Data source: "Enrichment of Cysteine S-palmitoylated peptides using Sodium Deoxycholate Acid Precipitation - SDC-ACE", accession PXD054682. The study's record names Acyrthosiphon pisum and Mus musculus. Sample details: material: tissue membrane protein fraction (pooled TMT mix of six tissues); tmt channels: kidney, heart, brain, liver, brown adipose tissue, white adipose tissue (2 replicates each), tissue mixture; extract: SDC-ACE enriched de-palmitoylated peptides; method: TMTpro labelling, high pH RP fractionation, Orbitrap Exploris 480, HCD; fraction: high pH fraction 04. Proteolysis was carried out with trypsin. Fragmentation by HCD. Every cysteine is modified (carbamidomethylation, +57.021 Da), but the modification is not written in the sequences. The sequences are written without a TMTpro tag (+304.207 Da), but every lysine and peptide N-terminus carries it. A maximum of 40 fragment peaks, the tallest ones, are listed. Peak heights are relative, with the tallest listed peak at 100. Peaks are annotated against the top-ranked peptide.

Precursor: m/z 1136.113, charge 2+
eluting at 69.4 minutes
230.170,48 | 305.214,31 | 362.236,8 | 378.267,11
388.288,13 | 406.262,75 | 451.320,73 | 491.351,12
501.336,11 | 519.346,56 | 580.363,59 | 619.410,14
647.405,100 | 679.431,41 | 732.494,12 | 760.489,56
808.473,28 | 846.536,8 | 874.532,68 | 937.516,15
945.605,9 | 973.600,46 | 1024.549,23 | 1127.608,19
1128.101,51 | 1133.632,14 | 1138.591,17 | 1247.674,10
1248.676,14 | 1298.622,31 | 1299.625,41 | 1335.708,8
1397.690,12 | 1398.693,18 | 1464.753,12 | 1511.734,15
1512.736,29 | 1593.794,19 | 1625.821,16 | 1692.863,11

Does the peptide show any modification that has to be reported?
No modifications to list.

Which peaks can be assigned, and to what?
mz,ion
305.214,intact tag
378.267,a1
406.262,b1
451.320,y1
491.351,a2
501.336,b2-H2O
519.346,b2
580.363,y2
619.410,a3
647.405,b3
679.431,y3
732.494,a4
760.489,b4
808.473,y4
846.536,a5
874.532,b5
937.516,y5
945.605,a6
973.600,b6
1024.549,y6
1127.608,precursor-NH3²⁺
1133.632,b7
1138.591,y7
1247.674,b8
1248.676,b8 13C
1298.622,y8
1299.625,y8 13C
1397.690,y9
1398.693,y9 13C
1511.734,y10

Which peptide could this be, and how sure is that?
TIQLNVCNSEEVEK, 99%

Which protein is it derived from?
D-beta-hydroxybutyrate dehydrogenase, mitochondrial (Bdh1, Q80XN0, Mus musculus), residues 109 to 122.